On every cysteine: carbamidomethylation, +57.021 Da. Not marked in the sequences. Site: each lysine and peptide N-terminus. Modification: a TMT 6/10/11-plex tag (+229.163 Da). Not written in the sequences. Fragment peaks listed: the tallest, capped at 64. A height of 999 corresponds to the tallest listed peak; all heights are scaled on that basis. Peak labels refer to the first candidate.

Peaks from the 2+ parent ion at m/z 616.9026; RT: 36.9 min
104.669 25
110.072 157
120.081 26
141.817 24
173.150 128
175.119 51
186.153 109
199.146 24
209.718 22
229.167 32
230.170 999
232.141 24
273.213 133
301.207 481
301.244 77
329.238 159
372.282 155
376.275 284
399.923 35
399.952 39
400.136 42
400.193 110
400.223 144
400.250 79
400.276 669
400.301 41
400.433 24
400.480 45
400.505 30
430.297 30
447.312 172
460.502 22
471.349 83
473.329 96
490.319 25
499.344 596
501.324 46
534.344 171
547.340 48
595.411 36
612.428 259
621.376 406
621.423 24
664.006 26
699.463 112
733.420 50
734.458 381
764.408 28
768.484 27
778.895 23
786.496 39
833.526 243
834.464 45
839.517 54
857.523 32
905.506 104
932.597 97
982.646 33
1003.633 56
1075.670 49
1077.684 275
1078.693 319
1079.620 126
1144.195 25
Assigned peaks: 199.146 -> VV internal | 230.170 -> intact tag | 273.213 -> a1 | 301.207 -> b1 | 372.282 -> a2 | 376.275 -> y1 | 400.276 -> b2 | 447.312 -> y2 | 471.349 -> a3 | 499.344 -> b3 | 534.344 -> y3 | 612.428 -> b4 | 621.376 -> y4 | 699.463 -> b5 | 734.458 -> y5 | 768.484 -> b6-H2O | 786.496 -> b6 | 833.526 -> y6 | 839.517 -> b7-H2O | 857.523 -> b7 | 932.597 -> y7
ID: AVVISSAK
Confidence in the match: 99%
Competing matches: none found
Modifications: only the fixed ones
Molecular formula: C50[13C]8H103N11[15N]2O15
Share of listed intensity explained: 65%
Likely interfering peptide: VATWGNK, charge 2, m/z 617.37; its peaks: 490.319 -> y2 | 501.324 -> b3 | 547.340 -> y3 | 733.420 -> y4 | 834.464 -> y5 | 905.506 -> y6

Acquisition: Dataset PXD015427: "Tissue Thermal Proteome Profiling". Sampled organism(s): Rattus norvegicus. Protease for the digest: trypsin. Instrument: Q Exactive, HCD.